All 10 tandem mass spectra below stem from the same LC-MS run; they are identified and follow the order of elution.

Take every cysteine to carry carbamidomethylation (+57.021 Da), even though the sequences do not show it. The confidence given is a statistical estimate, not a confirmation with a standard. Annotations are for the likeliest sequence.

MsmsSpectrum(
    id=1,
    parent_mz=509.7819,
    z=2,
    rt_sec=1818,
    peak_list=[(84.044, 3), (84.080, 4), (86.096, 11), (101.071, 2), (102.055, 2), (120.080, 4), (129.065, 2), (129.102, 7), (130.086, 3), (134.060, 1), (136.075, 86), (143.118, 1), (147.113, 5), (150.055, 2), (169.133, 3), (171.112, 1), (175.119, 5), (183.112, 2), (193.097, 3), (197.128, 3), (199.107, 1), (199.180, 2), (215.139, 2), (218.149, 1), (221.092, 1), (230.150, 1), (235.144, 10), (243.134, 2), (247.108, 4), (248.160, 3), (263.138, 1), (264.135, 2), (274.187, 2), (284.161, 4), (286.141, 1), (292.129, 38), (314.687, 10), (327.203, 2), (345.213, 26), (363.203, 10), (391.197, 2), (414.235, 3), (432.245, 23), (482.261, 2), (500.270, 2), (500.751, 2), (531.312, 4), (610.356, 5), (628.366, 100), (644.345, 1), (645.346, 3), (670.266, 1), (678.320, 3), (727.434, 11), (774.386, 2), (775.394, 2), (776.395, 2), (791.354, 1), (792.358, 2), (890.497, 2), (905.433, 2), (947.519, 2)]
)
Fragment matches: [(147.113, "y1"), (248.160, "y2"), (345.213, "y3"), (432.245, "y4"), (531.312, "y5"), (628.366, "y6"), (314.687, "y6²⁺"), (727.434, "y7"), (890.497, "y8"), (947.519, "y9"), (129.065, "b2"), (292.129, "b3"), (391.197, "b4"), (129.102, "y1-H2O"), (130.086, "y1-NH3"), (230.150, "y2-H2O"), (327.203, "y3-H2O"), (414.235, "y4-H2O"), (610.356, "y6-H2O"), (101.071, "a2"), (264.135, "a3"), (363.203, "a4"), (169.133, "internal-VP-CO"), (171.112, "internal-PT-CO"), (193.097, "internal-GY-CO"), (197.128, "internal-VP"), (199.107, "internal-PT"), (221.092, "internal-GY"), (235.144, "internal-YV-CO"), (263.138, "internal-YV"), (284.161, "internal-PVS"), (286.141, "internal-SPT"), (482.261, "internal-PVSPT"), (84.080, "imm. K-NH3"), (136.075, "imm. Y")]
Potential peptides:
- AGYVPVSPTK | 99%

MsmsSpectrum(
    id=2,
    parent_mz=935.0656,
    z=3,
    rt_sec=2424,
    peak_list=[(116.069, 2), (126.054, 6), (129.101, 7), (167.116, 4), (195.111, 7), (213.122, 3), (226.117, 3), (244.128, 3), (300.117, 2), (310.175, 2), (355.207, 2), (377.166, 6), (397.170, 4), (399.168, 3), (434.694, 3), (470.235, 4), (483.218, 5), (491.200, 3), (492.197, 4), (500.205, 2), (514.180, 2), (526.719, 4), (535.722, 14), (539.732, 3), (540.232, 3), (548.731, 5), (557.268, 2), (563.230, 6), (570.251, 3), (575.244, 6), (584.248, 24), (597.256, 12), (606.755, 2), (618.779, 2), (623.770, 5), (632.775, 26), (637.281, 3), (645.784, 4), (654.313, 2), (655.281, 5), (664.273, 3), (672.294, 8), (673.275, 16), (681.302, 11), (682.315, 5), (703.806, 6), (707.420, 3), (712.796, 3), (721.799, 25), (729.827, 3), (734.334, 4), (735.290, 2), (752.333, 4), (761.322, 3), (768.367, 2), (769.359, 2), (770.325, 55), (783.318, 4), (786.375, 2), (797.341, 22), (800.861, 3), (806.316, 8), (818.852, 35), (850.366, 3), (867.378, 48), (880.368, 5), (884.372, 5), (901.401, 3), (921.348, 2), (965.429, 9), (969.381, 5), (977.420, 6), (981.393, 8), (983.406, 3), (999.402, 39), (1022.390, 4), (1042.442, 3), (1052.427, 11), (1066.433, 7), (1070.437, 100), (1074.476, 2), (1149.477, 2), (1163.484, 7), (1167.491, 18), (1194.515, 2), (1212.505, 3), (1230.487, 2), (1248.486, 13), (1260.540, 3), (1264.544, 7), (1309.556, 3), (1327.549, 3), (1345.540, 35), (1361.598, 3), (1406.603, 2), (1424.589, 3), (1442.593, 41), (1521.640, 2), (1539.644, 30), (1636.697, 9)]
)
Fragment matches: [(377.166, "y3"), (492.197, "y4"), (563.230, "y5"), (806.316, "y8"), (921.348, "y9"), (1022.390, "y10"), (1248.486, "y12"), (1345.540, "y13"), (673.275, "y13²⁺"), (1442.593, "y14"), (721.799, "y14²⁺"), (1539.644, "y15"), (770.325, "y15²⁺"), (1636.697, "y16"), (818.852, "y16²⁺"), (867.378, "y17²⁺"), (300.117, "b3"), (557.268, "b5"), (672.294, "b6"), (884.372, "b8"), (999.402, "b9"), (500.205, "b9²⁺"), (1070.437, "b10"), (535.722, "b10²⁺"), (1167.491, "b11"), (584.248, "b11²⁺"), (1264.544, "b12"), (632.775, "b12²⁺"), (1361.598, "b13"), (681.302, "b13²⁺"), (729.827, "b14²⁺"), (664.273, "y13-H2O²⁺"), (1424.589, "y14-H2O"), (712.796, "y14-H2O²⁺"), (1521.640, "y15-H2O"), (761.322, "y15-H2O²⁺"), (981.393, "b9-H2O"), (491.200, "b9-H2O²⁺"), (1052.427, "b10-H2O"), (526.719, "b10-H2O²⁺"), (1149.477, "b11-H2O"), (575.244, "b11-H2O²⁺"), (623.770, "b12-H2O²⁺"), (1042.442, "a10"), (167.116, "internal-PP-CO"), (195.111, "internal-PP"), (244.128, "internal-DK"), (355.207, "internal-PTR"), (470.235, "internal-DPTR"), (540.232, "internal-PPETD"), (637.281, "internal-PPPETD"), (682.315, "internal-PTRDPD")]
Potential peptides:
- SDPTRDPDDAPPPPPPETDAGDADKDD | 99%

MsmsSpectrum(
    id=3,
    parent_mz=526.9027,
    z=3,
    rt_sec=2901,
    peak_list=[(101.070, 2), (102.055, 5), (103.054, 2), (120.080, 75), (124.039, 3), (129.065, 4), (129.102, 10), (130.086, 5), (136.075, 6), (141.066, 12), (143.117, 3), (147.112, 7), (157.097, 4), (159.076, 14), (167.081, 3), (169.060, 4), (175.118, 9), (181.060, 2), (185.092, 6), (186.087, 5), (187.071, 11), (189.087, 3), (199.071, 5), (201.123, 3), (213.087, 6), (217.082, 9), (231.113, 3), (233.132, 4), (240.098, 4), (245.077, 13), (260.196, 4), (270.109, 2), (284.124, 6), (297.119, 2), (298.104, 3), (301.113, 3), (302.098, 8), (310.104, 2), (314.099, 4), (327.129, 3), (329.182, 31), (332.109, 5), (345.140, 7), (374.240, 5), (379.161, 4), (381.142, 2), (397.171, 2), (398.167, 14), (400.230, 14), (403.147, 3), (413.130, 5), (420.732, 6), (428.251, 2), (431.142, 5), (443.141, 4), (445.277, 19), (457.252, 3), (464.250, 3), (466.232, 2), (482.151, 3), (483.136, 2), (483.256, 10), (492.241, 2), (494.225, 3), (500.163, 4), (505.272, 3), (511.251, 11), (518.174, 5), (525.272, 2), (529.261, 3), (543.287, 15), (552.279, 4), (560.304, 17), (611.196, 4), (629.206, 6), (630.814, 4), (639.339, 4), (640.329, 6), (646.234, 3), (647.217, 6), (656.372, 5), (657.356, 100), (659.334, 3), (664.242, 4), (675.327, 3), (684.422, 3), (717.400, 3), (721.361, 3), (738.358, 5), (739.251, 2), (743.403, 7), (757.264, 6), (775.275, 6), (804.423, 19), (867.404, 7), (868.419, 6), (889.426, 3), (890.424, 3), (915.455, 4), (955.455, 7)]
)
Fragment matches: [(147.112, "y1"), (260.196, "y2"), (374.240, "y3"), (445.277, "y4"), (560.304, "y5"), (657.356, "y6"), (329.182, "y6²⁺"), (804.423, "y7"), (187.071, "b2"), (302.098, "b3"), (431.142, "b4"), (518.174, "b5"), (647.217, "b6"), (775.275, "b7"), (129.102, "y1-H2O"), (130.086, "y1-NH3"), (428.251, "y4-NH3"), (639.339, "y6-H2O"), (640.329, "y6-NH3"), (915.455, "y8-NH3"), (169.060, "b2-H2O"), (413.130, "b4-H2O"), (500.163, "b5-H2O"), (629.206, "b6-H2O"), (757.264, "b7-H2O"), (159.076, "a2"), (403.147, "a4"), (185.092, "internal-PD-CO"), (186.087, "internal-AN"), (189.087, "internal-ES-CO"), (199.071, "internal-ES-H2O"), (213.087, "internal-PD"), (217.082, "internal-ES"), (245.077, "internal-ED"), (284.124, "internal-PDA"), (301.113, "internal-DAN"), (314.099, "internal-DES-H2O"), (327.129, "internal-SEQ-H2O"), (332.109, "internal-DES"), (345.140, "internal-SEQ"), (398.167, "internal-PDAN"), (511.251, "internal-PDANL"), (101.070, "imm. Q"), (102.055, "imm. E"), (120.080, "imm. F")]
Potential peptides:
- GEDESEQFPDANLK | 99%

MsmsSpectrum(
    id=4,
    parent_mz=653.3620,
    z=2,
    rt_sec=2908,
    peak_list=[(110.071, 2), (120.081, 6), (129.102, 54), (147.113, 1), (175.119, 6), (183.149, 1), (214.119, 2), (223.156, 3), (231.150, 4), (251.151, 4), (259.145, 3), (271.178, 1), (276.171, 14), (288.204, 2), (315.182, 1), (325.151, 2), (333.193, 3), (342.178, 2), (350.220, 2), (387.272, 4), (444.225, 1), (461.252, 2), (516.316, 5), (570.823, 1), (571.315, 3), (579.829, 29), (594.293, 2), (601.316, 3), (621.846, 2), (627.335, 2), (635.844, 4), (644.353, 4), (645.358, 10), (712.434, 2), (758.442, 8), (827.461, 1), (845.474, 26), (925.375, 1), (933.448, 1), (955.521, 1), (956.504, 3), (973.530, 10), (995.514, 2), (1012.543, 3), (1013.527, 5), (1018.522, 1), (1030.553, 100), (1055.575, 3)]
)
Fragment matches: [(175.119, "y1"), (288.204, "y2"), (387.272, "y3"), (516.316, "y4"), (645.358, "y5"), (758.442, "y6"), (845.474, "y7"), (973.530, "y8"), (1030.553, "y9"), (579.829, "y10²⁺"), (276.171, "b2"), (333.193, "b3"), (461.252, "b4"), (1018.522, "b9"), (271.178, "y2-NH3"), (827.461, "y7-H2O"), (955.521, "y8-H2O"), (956.504, "y8-NH3"), (1012.543, "y9-H2O"), (1013.527, "y9-NH3"), (570.823, "y10-H2O²⁺"), (571.315, "y10-NH3²⁺"), (259.145, "b2-NH3"), (315.182, "b3-H2O"), (444.225, "b4-NH3"), (644.353, "p-H2O²⁺"), (120.081, "imm. F")]
Potential peptides:
- FKGQSIEEVLR | 99%
Likely also present: HLVDEPQNLIK, 2+, precursor 653.36. Ions: y1 147.113, b2 251.151, b3 350.220, b5 594.293, y6 712.434, b8 933.448, y9 1055.575

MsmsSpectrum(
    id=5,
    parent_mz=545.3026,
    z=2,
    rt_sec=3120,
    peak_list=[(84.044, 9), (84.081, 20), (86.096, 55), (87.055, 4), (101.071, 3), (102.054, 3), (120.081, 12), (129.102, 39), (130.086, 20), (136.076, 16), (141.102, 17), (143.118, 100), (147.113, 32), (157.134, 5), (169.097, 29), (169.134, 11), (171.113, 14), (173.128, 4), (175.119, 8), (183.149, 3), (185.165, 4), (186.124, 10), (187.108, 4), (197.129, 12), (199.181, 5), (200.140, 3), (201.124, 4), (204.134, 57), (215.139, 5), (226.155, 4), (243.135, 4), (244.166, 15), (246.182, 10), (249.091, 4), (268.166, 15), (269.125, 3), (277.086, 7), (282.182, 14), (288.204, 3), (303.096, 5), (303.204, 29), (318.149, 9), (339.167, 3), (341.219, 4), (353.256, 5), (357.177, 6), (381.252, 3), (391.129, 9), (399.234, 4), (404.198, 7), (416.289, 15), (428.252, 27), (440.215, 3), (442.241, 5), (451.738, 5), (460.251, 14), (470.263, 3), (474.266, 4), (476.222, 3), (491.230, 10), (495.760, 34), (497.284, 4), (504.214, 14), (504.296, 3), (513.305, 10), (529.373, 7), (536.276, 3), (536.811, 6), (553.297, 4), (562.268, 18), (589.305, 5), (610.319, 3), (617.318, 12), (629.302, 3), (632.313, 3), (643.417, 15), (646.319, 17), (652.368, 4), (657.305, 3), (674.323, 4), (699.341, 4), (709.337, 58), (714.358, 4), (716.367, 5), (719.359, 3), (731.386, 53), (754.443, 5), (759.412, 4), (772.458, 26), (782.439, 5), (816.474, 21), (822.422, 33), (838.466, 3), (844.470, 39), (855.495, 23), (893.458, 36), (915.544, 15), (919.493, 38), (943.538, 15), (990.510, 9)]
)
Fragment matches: [(147.113, "y1"), (204.134, "y2"), (303.204, "y3"), (416.289, "y4"), (529.373, "y5"), (643.417, "y6"), (772.458, "y7"), (919.493, "y8"), (460.251, "y8²⁺"), (171.113, "b2"), (318.149, "b3"), (674.323, "b6"), (129.102, "y1-H2O"), (130.086, "y1-NH3"), (186.124, "y2-H2O"), (187.108, "y2-NH3"), (754.443, "y7-H2O"), (855.495, "y8-CH4SO"), (428.252, "y8-CH4SO²⁺"), (451.738, "y8-NH3²⁺"), (610.319, "b6-CH4SO"), (143.118, "a2"), (513.305, "p-CH4SO²⁺"), (339.167, "internal-ENL-H2O"), (341.219, "internal-NLL"), (357.177, "internal-ENL"), (391.129, "internal-M(ox)EN"), (470.263, "internal-ENLL"), (504.214, "internal-IM(ox)EN"), (84.044, "imm. E-H2O"), (84.081, "imm. K-NH3"), (86.096, "imm. L/I"), (87.055, "imm. N"), (102.054, "imm. E")]
Potential peptides:
- GIM(ox)ENLLVGK | 99%
Likely also present: VPAIFASCPK, 2+, precursor 545.29. Ions: b2 197.129, y2 244.166, b3 268.166, b4 381.252, y3 404.198, y4 491.230, y5 562.268, y6 709.337, y7 822.422, y8 893.458, y9 990.510

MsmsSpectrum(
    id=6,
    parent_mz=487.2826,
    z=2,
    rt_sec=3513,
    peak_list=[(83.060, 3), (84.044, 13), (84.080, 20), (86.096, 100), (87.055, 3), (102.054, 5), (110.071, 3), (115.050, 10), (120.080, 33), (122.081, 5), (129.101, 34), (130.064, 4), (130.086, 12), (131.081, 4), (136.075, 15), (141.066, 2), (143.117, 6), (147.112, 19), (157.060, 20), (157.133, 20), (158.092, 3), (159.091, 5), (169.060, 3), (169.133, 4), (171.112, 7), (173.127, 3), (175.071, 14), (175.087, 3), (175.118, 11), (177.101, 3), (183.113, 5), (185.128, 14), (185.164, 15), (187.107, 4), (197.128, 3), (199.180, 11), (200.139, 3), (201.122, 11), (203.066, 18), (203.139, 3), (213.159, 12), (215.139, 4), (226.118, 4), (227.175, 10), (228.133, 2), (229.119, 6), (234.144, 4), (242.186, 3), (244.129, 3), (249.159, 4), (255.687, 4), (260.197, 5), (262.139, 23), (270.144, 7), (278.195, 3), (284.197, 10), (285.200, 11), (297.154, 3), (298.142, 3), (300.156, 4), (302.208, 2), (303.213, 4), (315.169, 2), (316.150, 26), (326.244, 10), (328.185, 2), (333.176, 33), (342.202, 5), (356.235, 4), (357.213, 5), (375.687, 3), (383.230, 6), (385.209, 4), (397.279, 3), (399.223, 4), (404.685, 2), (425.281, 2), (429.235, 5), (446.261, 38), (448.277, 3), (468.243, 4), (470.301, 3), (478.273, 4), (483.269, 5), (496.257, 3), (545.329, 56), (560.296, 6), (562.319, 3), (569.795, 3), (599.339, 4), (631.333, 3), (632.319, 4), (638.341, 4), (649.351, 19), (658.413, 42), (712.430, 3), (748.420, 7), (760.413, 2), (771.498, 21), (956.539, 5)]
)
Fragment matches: [(147.112, "y1"), (262.139, "y2"), (333.176, "y3"), (446.261, "y4"), (545.329, "y5"), (658.413, "y6"), (771.498, "y7"), (203.066, "b2"), (316.150, "b3"), (429.235, "b4"), (712.430, "b7"), (129.101, "y1-H2O"), (130.086, "y1-NH3"), (244.129, "y2-H2O"), (315.169, "y3-H2O"), (298.142, "b3-H2O"), (175.071, "a2"), (478.273, "p-H2O²⁺"), (157.133, "internal-IA-CO"), (185.128, "internal-IA"), (185.164, "internal-LV-CO"), (199.180, "internal-LL-CO"), (201.122, "internal-DL-CO"), (213.159, "internal-LV"), (227.175, "internal-LL"), (229.119, "internal-DL"), (284.197, "internal-VIA"), (300.156, "internal-IAD"), (326.244, "internal-LLV"), (342.202, "internal-DLL"), (397.279, "internal-LVIA"), (399.223, "internal-VIAD"), (84.080, "imm. K-NH3"), (86.096, "imm. L/I")]
Potential peptides:
- SDLLVIADK | 99%
Likely also present: LKDILEVSNTSLK, 3+, precursor 487.28. Ions: b2 242.186, y2 260.197, b3 357.213, y4 448.277, b4 470.301, y5 562.319, y6 649.351, y7 748.420

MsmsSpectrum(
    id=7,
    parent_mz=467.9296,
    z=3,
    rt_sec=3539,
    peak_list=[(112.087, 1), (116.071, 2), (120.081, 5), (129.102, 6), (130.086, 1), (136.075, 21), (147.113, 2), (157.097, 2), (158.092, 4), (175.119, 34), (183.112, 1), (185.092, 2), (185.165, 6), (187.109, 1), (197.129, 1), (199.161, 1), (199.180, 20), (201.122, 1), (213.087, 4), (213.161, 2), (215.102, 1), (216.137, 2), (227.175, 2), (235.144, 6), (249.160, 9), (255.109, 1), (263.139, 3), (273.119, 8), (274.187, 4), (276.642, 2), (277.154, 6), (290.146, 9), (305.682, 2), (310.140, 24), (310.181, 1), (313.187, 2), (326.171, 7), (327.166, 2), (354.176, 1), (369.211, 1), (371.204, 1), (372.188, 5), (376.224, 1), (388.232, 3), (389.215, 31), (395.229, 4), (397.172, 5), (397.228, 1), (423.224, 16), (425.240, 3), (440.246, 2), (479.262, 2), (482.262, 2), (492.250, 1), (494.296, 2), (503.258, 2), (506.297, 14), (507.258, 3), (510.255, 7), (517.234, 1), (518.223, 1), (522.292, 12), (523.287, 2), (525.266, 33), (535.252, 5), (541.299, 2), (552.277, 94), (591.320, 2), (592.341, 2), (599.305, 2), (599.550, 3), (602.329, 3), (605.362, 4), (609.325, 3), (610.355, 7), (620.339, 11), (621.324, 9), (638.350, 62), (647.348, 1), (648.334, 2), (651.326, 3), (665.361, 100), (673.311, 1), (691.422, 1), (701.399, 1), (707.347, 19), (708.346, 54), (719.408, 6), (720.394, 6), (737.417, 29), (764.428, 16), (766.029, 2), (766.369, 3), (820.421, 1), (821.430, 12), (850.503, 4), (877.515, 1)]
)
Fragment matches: [(175.119, "y1"), (290.146, "y2"), (389.215, "y3"), (552.277, "y4"), (276.642, "y4²⁺"), (665.361, "y5"), (764.428, "y6"), (877.515, "y7"), (216.137, "b2"), (313.187, "b3"), (157.097, "b3²⁺"), (525.266, "b5"), (263.139, "b5²⁺"), (638.350, "b6"), (737.417, "b7"), (369.211, "b7²⁺"), (850.503, "b8"), (158.092, "y1-NH3"), (273.119, "y2-NH3"), (371.204, "y3-H2O"), (372.188, "y3-NH3"), (535.252, "y4-NH3"), (647.348, "y5-H2O"), (648.334, "y5-NH3"), (507.258, "b5-H2O"), (620.339, "b6-H2O"), (621.324, "b6-NH3"), (719.408, "b7-H2O"), (720.394, "b7-NH3"), (610.355, "a6"), (185.092, "internal-SP"), (185.165, "internal-IV-CO"), (187.109, "internal-VD-CO"), (213.087, "internal-PD"), (213.161, "internal-IV"), (215.102, "internal-VD"), (249.160, "internal-LY-CO"), (277.154, "internal-LY"), (310.140, "internal-PPD"), (326.171, "internal-PDI"), (376.224, "internal-VLY"), (397.172, "internal-SPPD"), (423.224, "internal-PPDI"), (425.240, "internal-PDIV"), (522.292, "internal-PPDIV"), (112.087, "imm. R-NH3"), (136.075, "imm. Y")]
Potential peptides:
- KSPPDIVLYVDR | 99%

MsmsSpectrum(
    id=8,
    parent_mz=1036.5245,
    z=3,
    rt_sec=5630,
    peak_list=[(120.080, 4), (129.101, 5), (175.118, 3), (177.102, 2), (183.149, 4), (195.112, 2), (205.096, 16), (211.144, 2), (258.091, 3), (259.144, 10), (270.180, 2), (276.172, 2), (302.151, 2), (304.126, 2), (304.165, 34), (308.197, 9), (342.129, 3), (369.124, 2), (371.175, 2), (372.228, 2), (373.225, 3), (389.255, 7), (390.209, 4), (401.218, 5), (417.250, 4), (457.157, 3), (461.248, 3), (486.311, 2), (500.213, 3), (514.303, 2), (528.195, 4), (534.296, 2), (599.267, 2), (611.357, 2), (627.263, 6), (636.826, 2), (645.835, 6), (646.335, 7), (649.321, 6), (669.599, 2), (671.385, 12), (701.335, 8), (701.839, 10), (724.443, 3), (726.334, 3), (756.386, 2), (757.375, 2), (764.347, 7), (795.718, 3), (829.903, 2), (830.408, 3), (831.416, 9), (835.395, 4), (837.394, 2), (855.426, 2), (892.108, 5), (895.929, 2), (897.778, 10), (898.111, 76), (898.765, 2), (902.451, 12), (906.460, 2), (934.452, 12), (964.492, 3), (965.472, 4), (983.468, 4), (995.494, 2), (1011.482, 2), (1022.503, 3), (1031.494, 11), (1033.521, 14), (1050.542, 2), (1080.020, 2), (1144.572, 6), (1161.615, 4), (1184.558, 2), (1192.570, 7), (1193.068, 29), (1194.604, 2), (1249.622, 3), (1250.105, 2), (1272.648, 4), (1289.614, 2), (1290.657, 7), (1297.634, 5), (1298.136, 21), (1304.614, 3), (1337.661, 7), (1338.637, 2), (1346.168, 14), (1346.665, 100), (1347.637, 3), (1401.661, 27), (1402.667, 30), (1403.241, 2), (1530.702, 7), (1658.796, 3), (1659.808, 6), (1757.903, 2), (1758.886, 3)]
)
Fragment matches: [(175.118, "y1"), (390.209, "y3"), (461.248, "y4"), (671.385, "y6"), (831.416, "y7"), (902.451, "y8"), (1031.494, "y9"), (1144.572, "y10"), (1304.614, "y11"), (1401.661, "y12"), (701.335, "y12²⁺"), (1530.702, "y13"), (1658.796, "y14"), (829.903, "y14²⁺"), (964.492, "y17²⁺"), (1192.570, "y21²⁺"), (1297.634, "y23²⁺"), (1346.168, "y24²⁺"), (205.096, "b2"), (304.165, "b3"), (417.250, "b4"), (514.303, "b5"), (611.357, "b6"), (724.443, "b7"), (177.102, "a2"), (276.172, "a3"), (389.255, "a4"), (486.311, "a5"), (270.180, "internal-GVL"), (308.197, "internal-LPP"), (342.129, "internal-PED"), (371.175, "internal-PCL"), (457.157, "internal-PEDD"), (528.195, "internal-PEDDA"), (534.296, "internal-PPLPE"), (627.263, "internal-PEDDAV"), (649.321, "internal-PPLPED"), (120.080, "imm. F"), (701.839, "y12²⁺ 13C"), (830.408, "y14²⁺ 13C"), (1402.667, "y12 13C"), (1659.808, "y14 13C")]
Potential peptides:
- FGVLPPLPEDDAVVKEPCLEACPIASQR | 99%

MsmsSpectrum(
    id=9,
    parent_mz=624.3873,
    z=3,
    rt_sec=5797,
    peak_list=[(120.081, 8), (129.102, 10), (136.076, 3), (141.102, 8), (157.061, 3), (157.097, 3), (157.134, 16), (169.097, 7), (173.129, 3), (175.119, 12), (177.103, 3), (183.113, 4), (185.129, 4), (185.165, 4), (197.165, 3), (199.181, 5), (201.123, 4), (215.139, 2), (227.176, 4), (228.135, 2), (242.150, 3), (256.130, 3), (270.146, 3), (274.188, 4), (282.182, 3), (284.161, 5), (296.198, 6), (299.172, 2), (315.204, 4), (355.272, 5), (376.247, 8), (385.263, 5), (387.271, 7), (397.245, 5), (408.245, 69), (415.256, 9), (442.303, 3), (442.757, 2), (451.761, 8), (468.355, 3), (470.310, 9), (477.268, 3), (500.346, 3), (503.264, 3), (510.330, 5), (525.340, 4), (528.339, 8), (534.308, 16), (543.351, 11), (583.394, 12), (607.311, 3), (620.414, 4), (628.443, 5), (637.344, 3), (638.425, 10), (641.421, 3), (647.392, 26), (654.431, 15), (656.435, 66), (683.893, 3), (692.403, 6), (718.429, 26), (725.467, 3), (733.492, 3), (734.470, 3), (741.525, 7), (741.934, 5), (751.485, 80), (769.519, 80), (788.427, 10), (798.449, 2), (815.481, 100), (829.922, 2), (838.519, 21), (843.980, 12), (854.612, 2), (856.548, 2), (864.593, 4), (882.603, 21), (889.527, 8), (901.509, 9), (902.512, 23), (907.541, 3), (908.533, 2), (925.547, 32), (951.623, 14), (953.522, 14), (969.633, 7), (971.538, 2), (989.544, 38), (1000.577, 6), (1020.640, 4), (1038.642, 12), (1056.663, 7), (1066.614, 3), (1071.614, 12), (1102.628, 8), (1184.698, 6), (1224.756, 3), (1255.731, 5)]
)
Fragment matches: [(175.119, "y1"), (274.188, "y2"), (387.271, "y3"), (534.308, "y4"), (647.392, "y5"), (718.429, "y6"), (815.481, "y7"), (408.245, "y7²⁺"), (902.512, "y8"), (451.761, "y8²⁺"), (989.544, "y9"), (1102.628, "y10"), (355.272, "b3"), (442.303, "b4"), (543.351, "b5"), (656.435, "b6"), (769.519, "b7"), (385.263, "b7²⁺"), (882.603, "b8"), (969.633, "b9"), (1056.663, "b10"), (1224.756, "b12"), (470.310, "y4-CH4SO"), (583.394, "y5-CH4SO"), (654.431, "y6-CH4SO"), (751.485, "y7-CH4SO"), (798.449, "y7-NH3"), (376.247, "y7-CH4SO²⁺"), (838.519, "y8-CH4SO"), (442.757, "y8-H2O²⁺"), (925.547, "y9-CH4SO"), (971.538, "y9-H2O"), (525.340, "b5-H2O"), (638.425, "b6-H2O"), (864.593, "b8-H2O"), (951.623, "b9-H2O"), (628.443, "a6"), (741.525, "a7"), (854.612, "a8"), (141.102, "internal-PA-CO"), (169.097, "internal-PA"), (173.129, "internal-LS-CO"), (183.113, "internal-LS-H2O"), (199.181, "internal-LL-CO"), (201.123, "internal-LS"), (215.139, "internal-TI"), (227.176, "internal-LL"), (256.130, "internal-SPA"), (282.182, "internal-PAI"), (415.256, "internal-LLST")]
Potential peptides:
- KLLSTILLSSPAIM(ox)LVR | 99%
Likely also present: AIGFVQAIAVIGKEEGIR, 3+, precursor 624.36. Ions: b2 185.129, b3 242.150, y7 788.427, y8 901.509, y9 1000.577, y10 1071.614, y11 1184.698, y12 1255.731

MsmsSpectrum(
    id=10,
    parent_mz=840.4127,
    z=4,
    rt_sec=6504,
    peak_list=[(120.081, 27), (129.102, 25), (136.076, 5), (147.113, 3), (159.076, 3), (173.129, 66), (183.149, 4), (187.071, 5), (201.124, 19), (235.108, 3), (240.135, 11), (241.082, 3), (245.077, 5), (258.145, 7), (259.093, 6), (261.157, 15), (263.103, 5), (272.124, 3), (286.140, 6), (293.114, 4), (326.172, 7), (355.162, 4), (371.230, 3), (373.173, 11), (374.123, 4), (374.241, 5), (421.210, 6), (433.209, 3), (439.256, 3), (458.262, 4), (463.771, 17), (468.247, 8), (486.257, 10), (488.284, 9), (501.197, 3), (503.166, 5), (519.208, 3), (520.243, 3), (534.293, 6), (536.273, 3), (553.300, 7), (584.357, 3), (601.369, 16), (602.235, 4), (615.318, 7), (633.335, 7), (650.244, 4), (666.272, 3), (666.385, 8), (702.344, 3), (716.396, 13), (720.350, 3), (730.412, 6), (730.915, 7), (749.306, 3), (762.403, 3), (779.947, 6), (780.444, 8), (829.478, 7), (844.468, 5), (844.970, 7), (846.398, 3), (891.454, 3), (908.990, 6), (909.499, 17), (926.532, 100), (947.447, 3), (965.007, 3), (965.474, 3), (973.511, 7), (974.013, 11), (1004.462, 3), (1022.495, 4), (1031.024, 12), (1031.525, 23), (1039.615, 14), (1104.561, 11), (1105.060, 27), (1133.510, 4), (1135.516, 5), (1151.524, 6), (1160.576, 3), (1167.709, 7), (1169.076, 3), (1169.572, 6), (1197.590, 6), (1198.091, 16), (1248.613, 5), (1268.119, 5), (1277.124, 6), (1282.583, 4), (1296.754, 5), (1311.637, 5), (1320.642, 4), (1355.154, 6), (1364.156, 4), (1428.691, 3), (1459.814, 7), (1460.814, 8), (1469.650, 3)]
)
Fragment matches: [(147.113, "y1"), (261.157, "y2"), (374.241, "y3"), (488.284, "y4"), (601.369, "y5"), (716.396, "y6"), (829.478, "y7"), (926.532, "y8"), (463.771, "y8²⁺"), (1039.615, "y9"), (1167.709, "y10"), (584.357, "y10²⁺"), (1296.754, "y11"), (1459.814, "y12"), (730.412, "y12²⁺"), (779.947, "y13²⁺"), (844.468, "y14²⁺"), (908.990, "y15²⁺"), (973.511, "y16²⁺"), (1031.024, "y17²⁺"), (1104.561, "y18²⁺"), (1169.076, "y19²⁺"), (1197.590, "y20²⁺"), (201.124, "b2"), (258.145, "b3"), (373.173, "b4"), (486.257, "b5"), (1151.524, "b12"), (129.102, "y1-H2O"), (909.499, "y8-NH3"), (965.007, "y16-NH3²⁺"), (1160.576, "y19-NH3²⁺"), (1268.119, "y22-NH3²⁺"), (1311.637, "y23-NH3²⁺"), (1355.154, "y24-NH3²⁺"), (1428.691, "y25-NH3²⁺"), (240.135, "b3-H2O"), (355.162, "b4-H2O"), (468.247, "b5-H2O"), (615.318, "b6-H2O"), (702.344, "b7-H2O"), (846.398, "b9-H2O"), (947.447, "b10-H2O"), (1004.462, "b11-H2O"), (1133.510, "b12-H2O"), (173.129, "a2"), (458.262, "a5"), (159.076, "internal-GT"), (187.071, "internal-GE"), (235.108, "internal-FS"), (241.082, "internal-EE-H2O"), (245.077, "internal-DE"), (259.093, "internal-EE"), (263.103, "internal-FD"), (272.124, "internal-VGD"), (286.140, "internal-GDI"), (293.114, "internal-YE"), (326.172, "internal-PLD"), (371.230, "internal-EKI"), (374.123, "internal-DEE"), (421.210, "internal-YEK"), (433.209, "internal-GDIF"), (439.256, "internal-IPLD"), (503.166, "internal-DEEE"), (534.293, "internal-YEKI"), (553.300, "internal-PLDLN"), (666.385, "internal-PLDLNI"), (120.081, "imm. F"), (136.076, "imm. Y"), (730.915, "y12²⁺ 13C"), (780.444, "y13²⁺ 13C"), (844.970, "y14²⁺ 13C"), (974.013, "y16²⁺ 13C"), (1031.525, "y17²⁺ 13C"), (1105.060, "y18²⁺ 13C"), (1169.572, "y19²⁺ 13C"), (1198.091, "y20²⁺ 13C"), (1460.814, "y12 13C")]
Potential peptides:
- TVGDIFSSGTGEFDEEEVYEKIPLDLNINK | 99%

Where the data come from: The biological material was derived from Lathyrus oleraceus. Experimental condition: material: chloroplast membrane fraction; extract: sucrose gradient membrane fraction, in-gel tryptic digest. Digested with trypsin. Recorded on Orbitrap Eclipse.